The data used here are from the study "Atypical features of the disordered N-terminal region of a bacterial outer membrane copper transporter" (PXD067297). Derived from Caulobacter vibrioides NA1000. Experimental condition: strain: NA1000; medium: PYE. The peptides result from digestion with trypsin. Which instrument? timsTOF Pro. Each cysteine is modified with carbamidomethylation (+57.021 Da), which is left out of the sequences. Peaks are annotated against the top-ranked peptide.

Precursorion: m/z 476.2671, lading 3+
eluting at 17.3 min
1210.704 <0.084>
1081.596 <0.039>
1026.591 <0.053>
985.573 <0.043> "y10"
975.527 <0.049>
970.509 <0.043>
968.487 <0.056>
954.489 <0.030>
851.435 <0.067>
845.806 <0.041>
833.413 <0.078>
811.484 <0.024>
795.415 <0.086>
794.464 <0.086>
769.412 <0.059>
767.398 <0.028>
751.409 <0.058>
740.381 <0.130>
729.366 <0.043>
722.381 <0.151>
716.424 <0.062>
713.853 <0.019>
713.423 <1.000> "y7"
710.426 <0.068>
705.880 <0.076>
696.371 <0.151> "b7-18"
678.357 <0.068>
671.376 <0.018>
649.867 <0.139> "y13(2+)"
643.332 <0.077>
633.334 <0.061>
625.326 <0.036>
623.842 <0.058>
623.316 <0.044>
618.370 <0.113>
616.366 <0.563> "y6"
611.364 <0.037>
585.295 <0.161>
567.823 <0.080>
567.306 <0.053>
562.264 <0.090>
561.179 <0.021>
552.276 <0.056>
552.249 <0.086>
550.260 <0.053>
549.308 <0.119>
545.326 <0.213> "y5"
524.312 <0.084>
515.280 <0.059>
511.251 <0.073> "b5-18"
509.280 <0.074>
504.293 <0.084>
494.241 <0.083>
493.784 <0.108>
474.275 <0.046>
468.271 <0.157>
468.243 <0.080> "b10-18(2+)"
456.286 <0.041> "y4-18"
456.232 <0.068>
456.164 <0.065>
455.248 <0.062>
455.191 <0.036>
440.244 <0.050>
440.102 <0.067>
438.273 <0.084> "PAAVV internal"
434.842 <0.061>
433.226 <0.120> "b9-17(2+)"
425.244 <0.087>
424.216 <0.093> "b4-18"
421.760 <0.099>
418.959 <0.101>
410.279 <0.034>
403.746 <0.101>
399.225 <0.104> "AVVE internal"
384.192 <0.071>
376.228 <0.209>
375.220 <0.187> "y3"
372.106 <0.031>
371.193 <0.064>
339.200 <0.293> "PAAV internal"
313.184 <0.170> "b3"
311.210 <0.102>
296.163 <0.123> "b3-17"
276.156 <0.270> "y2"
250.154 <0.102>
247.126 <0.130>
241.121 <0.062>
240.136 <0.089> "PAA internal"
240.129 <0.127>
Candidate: QALESGKPAAVVEK
Match confidence: 0.99
Also possible: n/a
Modified residues: none
Formula: C62H107N17O21
Theoretical neutral mass: 1425.7827 Da
Precursor mass error: -2.3 ppm
Share of listed intensity explained: 43%
Backbone bonds with an ion: 8 of 13
Protein: Elongation factor Ts (tsf, B8GWS2)
Residues: 224-237
Termini: one end was not made by the enzyme